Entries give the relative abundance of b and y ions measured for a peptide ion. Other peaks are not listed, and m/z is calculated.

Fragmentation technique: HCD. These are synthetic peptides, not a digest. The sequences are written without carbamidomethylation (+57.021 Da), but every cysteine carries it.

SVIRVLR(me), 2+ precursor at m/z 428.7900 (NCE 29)
187.11 62 b2
189.13 100 y1
279.20 8 y4++
300.19 4 b3
302.22 15 y2
335.74 20 y5++
401.29 48 y3
456.29 24 b4
555.36 24 b5
668.45 80 b6
670.47 8 y5

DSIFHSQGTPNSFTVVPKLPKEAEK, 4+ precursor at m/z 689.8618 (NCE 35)
147.11 20 y1
203.07 21 b2
276.16 4 y2
316.15 7 b3
347.19 15 y3
351.20 7 y6++
476.24 9 y4
487.22 3 b9++
520.31 63 y9++
569.85 21 y10++
595.34 23 y16+++
600.28 18 b5
604.33 3 y5
619.38 4 y11++
669.90 18 y12++
687.31 12 b6
701.38 85 y6
743.44 12 y13++
786.95 20 y14++
814.47 24 y7
815.37 7 b7
843.97 16 y15++
872.39 23 b8
892.50 33 y16++
942.56 8 y8
973.44 23 b9
1039.61 100 y9
1138.68 19 y10
1237.75 6 y11
1338.80 6 y12

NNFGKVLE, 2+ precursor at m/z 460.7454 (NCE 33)
148.06 100 y1
229.09 57 b2
261.14 27 y2
346.70 3 y6++
360.21 4 y3
376.16 16 b3
433.18 5 b4
488.31 11 y4
545.33 91 y5
561.28 8 b5
660.35 19 b6
692.40 26 y6
806.44 5 y7

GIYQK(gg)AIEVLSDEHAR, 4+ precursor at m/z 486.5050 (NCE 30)
171.11 17 b2
175.12 8 y1
192.11 2 y3++
246.16 9 y2
256.63 5 y4++
276.47 2 y7+++
314.15 4 y5++
334.18 6 b3
352.69 2 b5++
357.66 44 y6++
383.21 16 y3
388.21 3 b6++
390.20 2 y10+++
414.20 57 y7++
462.23 4 b4
463.74 25 y8++
494.60 3 y12+++
512.26 21 y4
528.26 24 y9++
537.28 2 y13+++
584.80 10 y10++
591.64 12 y14+++
620.32 6 y11++
627.28 27 y5
704.37 4 b5
714.32 100 y6
741.39 7 y12++
775.41 19 b6
827.40 51 y7
888.49 3 b7
926.47 12 y8
1017.54 2 b8
1055.51 5 y9
1168.60 1 y10

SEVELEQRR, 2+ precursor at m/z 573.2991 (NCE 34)
175.12 48 y1
217.08 100 b2
294.66 3 y4++
316.15 27 b3
331.22 3 y2
351.21 48 y5++
415.73 9 y6++
445.19 20 b4
459.28 19 y3
465.26 90 y7++
529.78 9 y8++
588.32 8 y4
687.32 3 b6
701.41 9 y5
830.45 10 y6
929.52 6 y7
971.48 13 b8

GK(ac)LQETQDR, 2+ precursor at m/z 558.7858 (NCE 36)
175.12 28 y1
228.13 95 b2
290.15 6 y2
341.22 14 b3
418.20 7 y3
519.25 32 y4
648.29 44 y5
776.35 68 y6
889.44 100 y7

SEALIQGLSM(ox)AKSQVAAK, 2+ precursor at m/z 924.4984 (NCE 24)
288.12 50 b3
401.20 100 b4
514.29 50 b5
724.40 50 y14++
1036.55 50 y10
1206.65 100 y12
1334.71 100 y13

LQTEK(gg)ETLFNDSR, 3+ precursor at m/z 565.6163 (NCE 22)
242.15 38 b2
262.15 13 y2
319.65 10 y5++
343.20 4 b3
376.19 5 y6++
377.18 5 y3
422.21 3 b6++
426.71 3 y7++
472.24 3 b4
472.74 8 b7++
491.22 29 y4
529.28 12 b8++
602.81 4 b9++
612.30 12 y9++
638.29 66 y5
659.84 1 b10++
676.83 7 y10++
714.38 2 b5
717.35 3 b11++
727.35 100 y11++
751.37 16 y6
791.38 6 y12++
843.42 4 b6
852.42 8 y7
944.47 6 b7
981.46 3 y8
1057.55 4 b8

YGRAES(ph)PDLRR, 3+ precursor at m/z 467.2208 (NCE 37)
166.11 1 y2++
175.12 15 y1
222.66 100 y3++
280.17 1 y4++
328.70 13 y5++
377.19 4 b3
444.30 2 y3
448.23 1 b4
577.27 4 b5

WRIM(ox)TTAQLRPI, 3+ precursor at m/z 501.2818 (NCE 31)
132.10 14 y1
229.15 19 y2
313.70 5 y5++
343.19 7 b2
352.68 7 b5++
385.26 27 y3
456.27 7 b3
498.34 77 y4
603.31 19 b4
626.40 87 y5
637.35 9 b10++
658.38 7 y11++
697.44 100 y6
704.35 11 b5
798.48 17 y7
805.40 15 b6
876.44 17 b7

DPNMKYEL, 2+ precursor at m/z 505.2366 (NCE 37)
132.10 100 y1
213.09 32 b2
261.14 6 y2
327.13 41 b3
424.21 8 y3
447.72 8 y7++
458.17 17 b4
552.30 28 y4
586.27 3 b5
683.34 12 y5
749.33 11 b6
797.39 13 y6
878.37 3 b7

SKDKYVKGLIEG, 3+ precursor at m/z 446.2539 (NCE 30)
205.08 18 y2
216.13 35 b2
311.66 4 b5++
331.16 22 b3
361.20 4 b6++
425.25 14 b7++
453.76 14 b8++
459.26 20 b4
510.30 100 b9++
561.31 12 y10++
566.84 82 b10++
616.37 6 y6
622.32 14 b5
631.36 10 b11++
721.39 31 b6
849.48 14 b7
906.50 8 b8
1019.59 14 b9

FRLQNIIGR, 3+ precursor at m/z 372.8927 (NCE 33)
173.12 2 y3++
175.12 24 y1
232.14 54 y2
273.16 3 b4++
304.18 16 b2
330.18 2 b5++
345.22 100 y3
417.26 10 b3
458.31 12 y4
485.30 2 y8++
545.32 28 b4
572.35 8 y5
659.36 60 b5
772.45 3 b6

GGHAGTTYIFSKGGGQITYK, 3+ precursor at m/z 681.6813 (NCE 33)
147.11 30 y1
252.11 75 b3
310.18 30 y2
323.15 28 b4
373.17 7 b8++
380.17 9 b5
411.22 26 y3
412.22 2 y8++
476.27 15 y9++
481.22 10 b6
519.78 11 y10++
524.31 8 y4
582.26 17 b7
593.32 17 y11++
649.86 9 y12++
731.39 3 y13++
745.33 44 b8
760.37 7 b16++
766.41 17 y7
823.43 100 y8
832.44 3 y15++
858.41 50 b9
860.95 23 y16++
896.47 25 y17++
951.53 21 y9
1005.48 17 b10
1038.56 38 y10
1092.51 8 b11
1185.63 31 y11
1298.71 6 y12